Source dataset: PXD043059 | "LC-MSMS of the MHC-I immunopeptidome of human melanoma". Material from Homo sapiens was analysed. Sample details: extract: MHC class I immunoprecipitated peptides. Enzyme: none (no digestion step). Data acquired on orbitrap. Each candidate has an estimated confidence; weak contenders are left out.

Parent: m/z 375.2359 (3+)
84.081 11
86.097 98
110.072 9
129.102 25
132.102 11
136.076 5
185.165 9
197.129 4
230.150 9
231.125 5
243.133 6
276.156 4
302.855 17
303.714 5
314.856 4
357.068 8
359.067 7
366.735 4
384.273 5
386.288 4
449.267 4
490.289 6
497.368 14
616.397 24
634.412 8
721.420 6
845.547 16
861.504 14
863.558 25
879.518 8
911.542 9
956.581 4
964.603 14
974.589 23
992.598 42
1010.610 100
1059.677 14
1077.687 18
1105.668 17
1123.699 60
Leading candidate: LVRKHTKEL
Reliability: confident, 99%
Chemical formula: C50H90N16O13; Share of listed intensity explained: 72%; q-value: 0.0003; Protein match: Protein phosphatase Slingshot homolog 1 (SSH1, Q8WYL5); Residues: 821-829; Taxon: Homo sapiens; Measured neutral mass: 1122.686 Da
Peak assignments: 132.102 y1 +L | 490.289 y4 +TKE | 911.542 y7 +RKH | 1010.610 y8 +V | 634.412 b5 | 863.558 b7 +TK | 992.598 b8 +E | 243.133 y2-H2O | 616.397 b5-H2O | 845.547 b7-H2O | 974.589 b8-H2O | 185.165 a2 | 964.603 a8 | 1123.699 parent | 230.150 int TK | 384.273 int VRK | 84.081 imm K-NH3 | 86.097 imm L/I | 110.072 imm H